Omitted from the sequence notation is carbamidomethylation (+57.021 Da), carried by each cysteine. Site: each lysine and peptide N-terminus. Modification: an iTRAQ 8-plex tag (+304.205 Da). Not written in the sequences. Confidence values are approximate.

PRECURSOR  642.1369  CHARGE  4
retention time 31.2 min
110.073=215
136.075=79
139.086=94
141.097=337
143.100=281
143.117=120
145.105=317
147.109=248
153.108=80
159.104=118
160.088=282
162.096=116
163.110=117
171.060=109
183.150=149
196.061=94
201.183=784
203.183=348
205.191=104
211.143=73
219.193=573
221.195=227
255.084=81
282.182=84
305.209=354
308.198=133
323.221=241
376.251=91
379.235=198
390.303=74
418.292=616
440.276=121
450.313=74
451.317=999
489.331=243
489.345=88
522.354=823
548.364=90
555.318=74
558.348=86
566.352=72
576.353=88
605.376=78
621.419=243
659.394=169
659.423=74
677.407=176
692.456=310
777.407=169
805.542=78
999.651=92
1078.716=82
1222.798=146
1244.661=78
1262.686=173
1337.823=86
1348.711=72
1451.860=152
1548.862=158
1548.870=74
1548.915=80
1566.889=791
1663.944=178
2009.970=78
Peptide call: IASTLKDNDPPIAVAK
ID confidence: 99%
Mods: only the fixed ones
Elemental formula: C94[13C]21H197N28[15N]3O33
Error: -4.7 ppm
Intensity explained: 51%
Species: Mus musculus
Residues whose order the peaks leave open: S3-T4, L5-K6
Fragment ions: 451.317: y1, 522.354: y2, 621.419: y3, 692.456: y4, 805.542: y5, 999.651: y7, 418.292: b1, 489.331: b2, 677.407: b4, 1222.798: b6, 1337.823: b7, 1451.860: b8, 1566.889: b9, 1663.944: b10, 558.348: b3-H2O, 659.394: b4-H2O, 1548.870: b9-H2O, 390.303: a1, 548.364: a3, 183.150: internal-PI-CO, 211.143: internal-PI, 282.182: internal-PIA, 308.198: internal-PPI, 379.235: internal-PPIA, 777.407: internal-KDND, 305.209: intact tag

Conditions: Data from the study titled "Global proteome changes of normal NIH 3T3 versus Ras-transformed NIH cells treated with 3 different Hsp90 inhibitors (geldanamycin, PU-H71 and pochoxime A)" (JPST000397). The sample under study is from Mus musculus. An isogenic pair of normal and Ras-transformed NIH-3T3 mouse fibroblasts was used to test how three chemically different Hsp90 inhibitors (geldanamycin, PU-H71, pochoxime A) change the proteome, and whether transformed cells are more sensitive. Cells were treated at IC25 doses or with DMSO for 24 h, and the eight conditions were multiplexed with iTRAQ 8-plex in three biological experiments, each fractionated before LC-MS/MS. Conditions of this sample: material: cultured fibroblast cells; time: 24 h treatment; medium: DMEM with 10% fetal bovine serum; mixed in run: normal NIH-3T3 and Ras-transformed NIH-3T3 cells treated with vehicle (DMSO), geldanamycin, PU-H71 or pochoxime A. Cleavage enzyme: trypsin. Acquisition was done on TripleTOF 5600.